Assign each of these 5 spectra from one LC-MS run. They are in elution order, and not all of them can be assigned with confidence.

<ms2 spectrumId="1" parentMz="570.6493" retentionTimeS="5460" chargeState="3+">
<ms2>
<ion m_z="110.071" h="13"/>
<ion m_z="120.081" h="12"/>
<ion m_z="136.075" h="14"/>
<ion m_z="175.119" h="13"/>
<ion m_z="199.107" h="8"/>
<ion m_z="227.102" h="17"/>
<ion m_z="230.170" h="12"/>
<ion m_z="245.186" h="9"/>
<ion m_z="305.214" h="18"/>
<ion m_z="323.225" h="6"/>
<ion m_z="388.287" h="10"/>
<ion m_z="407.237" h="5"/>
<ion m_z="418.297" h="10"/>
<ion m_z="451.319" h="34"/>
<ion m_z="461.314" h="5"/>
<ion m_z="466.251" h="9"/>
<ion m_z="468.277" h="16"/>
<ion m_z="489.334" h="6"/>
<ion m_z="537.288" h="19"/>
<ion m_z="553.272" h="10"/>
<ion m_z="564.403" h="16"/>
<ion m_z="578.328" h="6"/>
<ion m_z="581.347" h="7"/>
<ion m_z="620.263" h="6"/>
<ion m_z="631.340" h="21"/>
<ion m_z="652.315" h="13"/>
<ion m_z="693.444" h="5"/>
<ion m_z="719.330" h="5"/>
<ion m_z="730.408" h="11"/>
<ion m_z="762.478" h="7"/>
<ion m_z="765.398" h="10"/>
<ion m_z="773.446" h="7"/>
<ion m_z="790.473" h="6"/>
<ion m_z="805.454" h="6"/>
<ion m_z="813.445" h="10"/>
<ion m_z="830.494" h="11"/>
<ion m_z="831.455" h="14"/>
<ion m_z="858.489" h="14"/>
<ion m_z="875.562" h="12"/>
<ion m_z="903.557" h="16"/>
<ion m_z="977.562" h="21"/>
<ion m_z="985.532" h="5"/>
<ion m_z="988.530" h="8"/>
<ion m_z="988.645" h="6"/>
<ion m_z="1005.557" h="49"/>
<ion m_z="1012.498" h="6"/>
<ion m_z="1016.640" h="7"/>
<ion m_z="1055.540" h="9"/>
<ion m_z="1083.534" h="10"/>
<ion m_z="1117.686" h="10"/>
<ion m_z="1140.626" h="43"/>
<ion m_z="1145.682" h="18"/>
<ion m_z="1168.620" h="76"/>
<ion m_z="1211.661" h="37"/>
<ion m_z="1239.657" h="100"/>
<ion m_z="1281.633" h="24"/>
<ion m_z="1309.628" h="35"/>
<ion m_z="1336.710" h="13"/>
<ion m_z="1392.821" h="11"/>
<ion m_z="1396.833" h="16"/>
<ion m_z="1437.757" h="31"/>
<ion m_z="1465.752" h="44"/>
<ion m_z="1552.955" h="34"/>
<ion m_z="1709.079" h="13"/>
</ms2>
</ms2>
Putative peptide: (+304.21)-YYVTIIDAPGHR picked at isotope +1 - probable, 90%
Molecular formula: C73[13C]7H122N18[15N]2O21; Matched intensity: 17%
What each peak is:
| m/z | ion |
|---|---|
| 631.340 | b(2) |
| 537.288 | y(5) |
| 305.214 | whole tag |
| 468.277 | b(1) |
| 831.455 | b(4) |
| 136.075 | immonium Y |
| 652.315 | y(6) |
| 175.119 | y(1) |
| 110.071 | immonium H |
| 730.408 | b(3) |
| 813.445 | b(4)-H2O |
| 765.398 | y(7) |
| 466.251 | y(4) |

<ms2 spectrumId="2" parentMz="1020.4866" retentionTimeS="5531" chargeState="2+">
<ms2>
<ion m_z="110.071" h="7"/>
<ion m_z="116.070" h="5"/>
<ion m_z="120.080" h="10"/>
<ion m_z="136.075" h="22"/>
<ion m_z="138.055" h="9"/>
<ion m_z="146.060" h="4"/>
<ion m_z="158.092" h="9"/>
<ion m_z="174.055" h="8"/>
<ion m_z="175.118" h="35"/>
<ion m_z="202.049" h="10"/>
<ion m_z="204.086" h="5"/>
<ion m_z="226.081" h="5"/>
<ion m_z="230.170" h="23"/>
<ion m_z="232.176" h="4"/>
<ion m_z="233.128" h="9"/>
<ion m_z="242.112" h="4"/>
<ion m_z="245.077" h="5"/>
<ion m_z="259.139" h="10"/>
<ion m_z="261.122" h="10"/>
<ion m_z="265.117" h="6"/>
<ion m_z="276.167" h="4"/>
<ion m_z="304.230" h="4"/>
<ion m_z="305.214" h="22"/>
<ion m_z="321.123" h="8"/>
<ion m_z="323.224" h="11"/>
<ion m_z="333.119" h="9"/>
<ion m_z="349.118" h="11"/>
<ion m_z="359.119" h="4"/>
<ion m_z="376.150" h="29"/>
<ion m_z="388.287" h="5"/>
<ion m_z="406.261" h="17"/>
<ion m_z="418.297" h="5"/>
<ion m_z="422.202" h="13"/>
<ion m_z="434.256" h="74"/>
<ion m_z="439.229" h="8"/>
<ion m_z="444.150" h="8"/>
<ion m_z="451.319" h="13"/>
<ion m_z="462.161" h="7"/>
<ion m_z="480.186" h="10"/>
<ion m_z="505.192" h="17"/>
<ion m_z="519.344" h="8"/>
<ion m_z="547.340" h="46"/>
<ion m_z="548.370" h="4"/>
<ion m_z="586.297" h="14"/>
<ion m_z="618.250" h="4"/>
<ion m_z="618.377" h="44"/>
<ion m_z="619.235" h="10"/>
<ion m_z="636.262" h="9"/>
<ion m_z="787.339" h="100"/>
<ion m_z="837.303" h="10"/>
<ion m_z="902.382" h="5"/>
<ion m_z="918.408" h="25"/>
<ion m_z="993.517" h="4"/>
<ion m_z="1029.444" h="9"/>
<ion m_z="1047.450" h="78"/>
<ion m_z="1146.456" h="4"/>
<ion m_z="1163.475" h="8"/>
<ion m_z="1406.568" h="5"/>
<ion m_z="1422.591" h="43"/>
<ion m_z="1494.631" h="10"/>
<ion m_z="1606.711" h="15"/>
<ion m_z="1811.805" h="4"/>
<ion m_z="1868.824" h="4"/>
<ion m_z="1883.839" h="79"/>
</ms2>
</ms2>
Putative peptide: (+304.21)-ELAPYDENW(+31.99)FYTR - probable, 90%
Molecular formula: C88[13C]7H131N19[15N]2O29; Precursor error: -0.5 ppm; Matched intensity: 73%; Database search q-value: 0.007
What each peak is:
| m/z | ion |
|---|---|
| 787.339 | y(5)-NH3 |
| 1047.450 | y(7) |
| 434.256 | b(1) |
| 547.340 | b(2) |
| 618.377 | b(3) |
| 1422.591 | y(10) |
| 175.118 | y(1) |
| 376.150 | internal-PYD |
| 918.408 | y(6) |
| 136.075 | immonium Y |
| 305.214 | whole tag |
| 406.261 | a(1) |
| 505.192 | internal-PYDE |
| 1606.711 | y(12) |
| 586.297 | y(4) |
| 422.202 | y(3)-NH3 |
| 619.235 | internal-PYDEN |
| 480.186 | internal-NW(+31.99)F |
| 259.139 | y(2)-NH3 |
| 261.122 | internal-PY |
| 837.303 | internal-PYDENW(+31.99) |
| 120.080 | immonium F |
| 158.092 | y(1)-NH3 |
| 333.119 | internal-NW(+31.99) |
| 1029.444 | y(7)-H2O |
| 233.128 | internal-PY-CO |
| 519.344 | a(2) |
| 444.150 | internal-ENW(+31.99)-H2O |
| 439.229 | y(3) |
| 462.161 | internal-ENW(+31.99) |
| 265.117 | internal-YT |
| 245.077 | internal-DE |
| 276.167 | y(2) |
| 993.517 | b(6) |
| 359.119 | internal-DEN |

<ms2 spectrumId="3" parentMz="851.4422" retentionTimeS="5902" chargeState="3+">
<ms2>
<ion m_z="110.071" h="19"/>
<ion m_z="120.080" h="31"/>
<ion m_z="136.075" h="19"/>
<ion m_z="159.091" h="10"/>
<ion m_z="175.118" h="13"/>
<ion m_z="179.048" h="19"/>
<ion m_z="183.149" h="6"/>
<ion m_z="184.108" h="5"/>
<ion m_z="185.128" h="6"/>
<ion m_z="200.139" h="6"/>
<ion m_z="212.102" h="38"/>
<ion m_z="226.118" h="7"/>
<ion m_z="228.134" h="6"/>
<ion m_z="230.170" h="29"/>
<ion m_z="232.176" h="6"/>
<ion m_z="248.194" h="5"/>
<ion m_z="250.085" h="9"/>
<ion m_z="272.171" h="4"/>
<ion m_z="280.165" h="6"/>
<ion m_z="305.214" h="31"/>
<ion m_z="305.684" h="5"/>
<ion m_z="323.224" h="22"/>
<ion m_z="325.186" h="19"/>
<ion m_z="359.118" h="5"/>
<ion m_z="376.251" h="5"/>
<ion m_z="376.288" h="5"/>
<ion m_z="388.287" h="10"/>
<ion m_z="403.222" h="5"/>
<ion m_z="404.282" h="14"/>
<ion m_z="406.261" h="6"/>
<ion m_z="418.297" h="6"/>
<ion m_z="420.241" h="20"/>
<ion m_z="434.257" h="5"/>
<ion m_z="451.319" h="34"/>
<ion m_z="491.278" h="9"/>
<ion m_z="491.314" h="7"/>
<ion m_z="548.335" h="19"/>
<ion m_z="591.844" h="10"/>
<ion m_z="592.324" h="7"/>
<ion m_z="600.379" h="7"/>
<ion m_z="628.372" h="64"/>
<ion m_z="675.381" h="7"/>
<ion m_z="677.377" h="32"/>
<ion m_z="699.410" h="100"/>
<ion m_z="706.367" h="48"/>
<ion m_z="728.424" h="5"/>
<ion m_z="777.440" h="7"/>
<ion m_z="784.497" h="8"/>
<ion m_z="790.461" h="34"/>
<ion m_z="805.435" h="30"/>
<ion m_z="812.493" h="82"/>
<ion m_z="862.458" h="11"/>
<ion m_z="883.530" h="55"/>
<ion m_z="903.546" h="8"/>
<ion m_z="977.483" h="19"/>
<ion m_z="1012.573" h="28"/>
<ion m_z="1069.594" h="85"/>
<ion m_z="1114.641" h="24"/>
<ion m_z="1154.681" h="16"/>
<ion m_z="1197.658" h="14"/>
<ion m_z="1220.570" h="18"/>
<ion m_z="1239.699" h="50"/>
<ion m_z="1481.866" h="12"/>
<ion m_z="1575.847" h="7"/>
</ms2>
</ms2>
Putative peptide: (+304.21)-DATNVGDEGGFAPNILEN(-17.03)K(+304.21) - favoured, 75%
What each peak is:
| m/z | ion |
|---|---|
| 706.367 | b(4) |
| 451.319 | y(1) |
| 790.461 | y(4) |
| 677.377 | y(3) |
| 120.080 | immonium F |
| 305.214 | whole tag |
| 805.435 | b(5) |
| 1114.641 | y(7) |
| 420.241 | b(1) |
| 325.186 | internal-PNI |
| 977.483 | b(7) |
| 548.335 | y(2) |
| 1220.570 | b(10) |
| 862.458 | b(6) |
| 491.278 | b(2) |
| 903.546 | y(5) |
| 592.324 | b(3) |
| 777.440 | a(5) |
| 359.118 | internal-GDEG |

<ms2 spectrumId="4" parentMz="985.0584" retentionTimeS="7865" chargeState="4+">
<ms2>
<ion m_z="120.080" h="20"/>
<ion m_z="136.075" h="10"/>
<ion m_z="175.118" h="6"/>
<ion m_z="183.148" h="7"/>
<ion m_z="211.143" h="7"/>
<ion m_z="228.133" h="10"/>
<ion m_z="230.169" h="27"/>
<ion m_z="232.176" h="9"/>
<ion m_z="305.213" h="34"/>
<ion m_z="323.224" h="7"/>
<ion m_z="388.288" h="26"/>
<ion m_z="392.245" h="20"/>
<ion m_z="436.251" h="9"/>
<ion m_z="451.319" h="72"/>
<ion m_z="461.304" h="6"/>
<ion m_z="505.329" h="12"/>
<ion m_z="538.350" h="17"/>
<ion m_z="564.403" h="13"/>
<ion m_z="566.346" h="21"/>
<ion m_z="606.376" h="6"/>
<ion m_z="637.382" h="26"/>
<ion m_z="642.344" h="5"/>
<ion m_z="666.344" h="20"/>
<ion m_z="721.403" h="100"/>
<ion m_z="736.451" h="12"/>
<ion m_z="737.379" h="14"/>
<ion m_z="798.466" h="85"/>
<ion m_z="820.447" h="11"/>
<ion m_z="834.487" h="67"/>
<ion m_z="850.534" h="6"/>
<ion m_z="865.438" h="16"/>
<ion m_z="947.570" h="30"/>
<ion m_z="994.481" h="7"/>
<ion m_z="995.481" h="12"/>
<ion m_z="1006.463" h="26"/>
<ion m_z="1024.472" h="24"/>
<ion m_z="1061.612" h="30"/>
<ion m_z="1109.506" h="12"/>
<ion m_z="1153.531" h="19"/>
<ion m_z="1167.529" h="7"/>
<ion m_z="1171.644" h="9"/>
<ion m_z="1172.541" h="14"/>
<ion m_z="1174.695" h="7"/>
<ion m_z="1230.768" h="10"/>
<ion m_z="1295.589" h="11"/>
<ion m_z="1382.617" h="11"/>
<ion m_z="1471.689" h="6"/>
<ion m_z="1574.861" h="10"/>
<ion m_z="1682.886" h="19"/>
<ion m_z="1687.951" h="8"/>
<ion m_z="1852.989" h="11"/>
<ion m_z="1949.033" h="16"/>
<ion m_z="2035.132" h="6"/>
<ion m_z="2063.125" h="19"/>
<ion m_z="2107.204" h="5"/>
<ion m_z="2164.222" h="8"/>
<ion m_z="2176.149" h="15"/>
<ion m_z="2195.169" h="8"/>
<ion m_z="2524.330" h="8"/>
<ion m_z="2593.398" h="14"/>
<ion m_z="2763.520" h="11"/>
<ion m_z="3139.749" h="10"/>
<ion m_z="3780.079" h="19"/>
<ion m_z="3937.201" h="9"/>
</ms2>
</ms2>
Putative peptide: (+304.21)-SITDIINIGIGGSDLGPLMVTEALK(+304.21)PYSK(+304.21) and a sodium ion in place of a proton (+21.982 Da), position not fixed by the fragments - probable, 90%
What each peak is:
| m/z | ion |
|---|---|
| 721.403 | b(4) |
| 798.466 | y(4) |
| 451.319 | y(1) |
| 834.487 | b(5) |
| 305.213 | whole tag |
| 947.570 | b(6) |
| 1061.612 | b(7) |
| 392.245 | b(1) |
| 1682.886 | b(14) |
| 2063.125 | b(18) |
| 538.350 | y(2) |
| 2176.149 | b(19)-H2O |
| 2593.398 | y(19) |
| 505.329 | b(2) |
| 2763.520 | y(21) |
| 1852.989 | b(16) |
| 228.133 | internal-IN |
| 3139.749 | b(25) |
| 1230.768 | y(5) |
| 136.075 | immonium Y |
| 3937.201 | prec |
| 211.143 | internal-PL |
| 1174.695 | b(8) |
| 183.148 | internal-PL-CO |
| 606.376 | b(3) |
| 2035.132 | a(18) |

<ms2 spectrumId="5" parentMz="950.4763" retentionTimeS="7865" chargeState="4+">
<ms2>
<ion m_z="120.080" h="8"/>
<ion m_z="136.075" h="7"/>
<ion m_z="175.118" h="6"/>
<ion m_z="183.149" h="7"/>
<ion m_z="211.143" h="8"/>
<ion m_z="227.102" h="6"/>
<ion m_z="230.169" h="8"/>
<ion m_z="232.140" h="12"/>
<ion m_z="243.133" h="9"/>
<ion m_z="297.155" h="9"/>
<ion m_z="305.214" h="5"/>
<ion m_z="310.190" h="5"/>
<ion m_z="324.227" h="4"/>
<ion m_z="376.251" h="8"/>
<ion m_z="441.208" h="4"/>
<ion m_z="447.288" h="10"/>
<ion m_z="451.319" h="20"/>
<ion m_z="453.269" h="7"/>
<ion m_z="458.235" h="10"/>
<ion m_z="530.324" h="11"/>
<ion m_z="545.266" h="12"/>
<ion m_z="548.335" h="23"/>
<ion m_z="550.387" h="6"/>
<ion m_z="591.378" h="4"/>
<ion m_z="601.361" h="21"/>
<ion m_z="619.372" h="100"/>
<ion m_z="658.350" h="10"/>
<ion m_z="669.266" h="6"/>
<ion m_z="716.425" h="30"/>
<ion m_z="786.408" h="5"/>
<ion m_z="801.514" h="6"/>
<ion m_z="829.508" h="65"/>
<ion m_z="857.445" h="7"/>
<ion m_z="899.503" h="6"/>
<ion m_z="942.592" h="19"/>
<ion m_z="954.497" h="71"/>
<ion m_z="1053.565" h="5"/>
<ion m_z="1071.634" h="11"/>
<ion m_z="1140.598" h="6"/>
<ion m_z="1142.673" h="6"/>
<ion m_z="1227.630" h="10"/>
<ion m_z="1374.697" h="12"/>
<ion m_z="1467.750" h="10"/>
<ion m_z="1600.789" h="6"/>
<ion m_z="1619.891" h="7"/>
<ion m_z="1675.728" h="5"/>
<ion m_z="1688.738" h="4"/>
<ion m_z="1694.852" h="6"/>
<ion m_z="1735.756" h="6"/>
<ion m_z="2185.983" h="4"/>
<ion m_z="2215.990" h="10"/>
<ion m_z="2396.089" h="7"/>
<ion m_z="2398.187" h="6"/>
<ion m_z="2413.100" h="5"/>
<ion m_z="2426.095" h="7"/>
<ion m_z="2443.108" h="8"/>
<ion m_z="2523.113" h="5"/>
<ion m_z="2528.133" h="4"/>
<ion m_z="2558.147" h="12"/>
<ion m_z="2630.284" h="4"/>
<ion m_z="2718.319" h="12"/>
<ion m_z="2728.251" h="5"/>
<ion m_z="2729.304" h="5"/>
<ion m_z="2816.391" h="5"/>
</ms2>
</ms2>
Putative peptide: (+304.21)-AATAPLLEAVDNLSAFASNPEFSSVPAQISPEGR, carrying a calcium ion in place of two protons (+37.947 Da) at an undetermined site - probable, 90%
What each peak is:
| m/z | ion |
|---|---|
| 619.372 | b(4) |
| 954.497 | y(9) |
| 829.508 | b(6) |
| 716.425 | b(5) |
| 548.335 | b(3) |
| 601.361 | b(4)-H2O |
| 942.592 | b(7) |
| 1374.697 | y(13) |
| 545.266 | y(5) |
| 2558.147 | y(24) |
| 232.140 | y(2) |
| 530.324 | b(3)-H2O |
| 1071.634 | b(8) |
| 458.235 | y(4) |
| 2215.990 | y(21) |
| 658.350 | y(6) |
| 1227.630 | y(12) |
| 447.288 | b(2) |
| 297.155 | internal-PAQ |
| 243.133 | internal-LE |
| 2443.108 | y(23) |
| 376.251 | b(1) |
| 120.080 | immonium F |
| 211.143 | internal-PL |
| 453.269 | internal-PLLE |
| 857.445 | y(8) |
| 2426.095 | y(23)-NH3 |
| 183.149 | internal-PL-CO |
| 801.514 | a(6) |
| 175.118 | y(1) |
| 1735.756 | y(16)-NH3 |
| 1140.598 | y(11) |
| 1142.673 | b(9) |
| 227.102 | internal-PE |
| 305.214 | whole tag |
| 2729.304 | b(24)-NH3 |
| 786.408 | y(7) |
| 1053.565 | y(10) |
| 2728.251 | y(26) |
| 324.227 | internal-PLL |
| 441.208 | y(4)-NH3 |
| 591.378 | a(4) |

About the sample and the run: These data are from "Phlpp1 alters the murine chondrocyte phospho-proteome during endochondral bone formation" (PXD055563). Material from Mus musculus was analysed. Cell lysis in SDS/TEAB, S-trap trypsin digestion, TMTpro labelling, basic pH fractionation into 12 concatenated fractions; part analysed as total proteome, rest Fe-NTA phosphopeptide enriched; nanoLC C18 120 min gradient, Orbitrap Eclipse DDA. Recorded for this sample: material: chondrocytes; extract: total protein (unenriched); fraction: 09. The proteins had been digested by trypsin.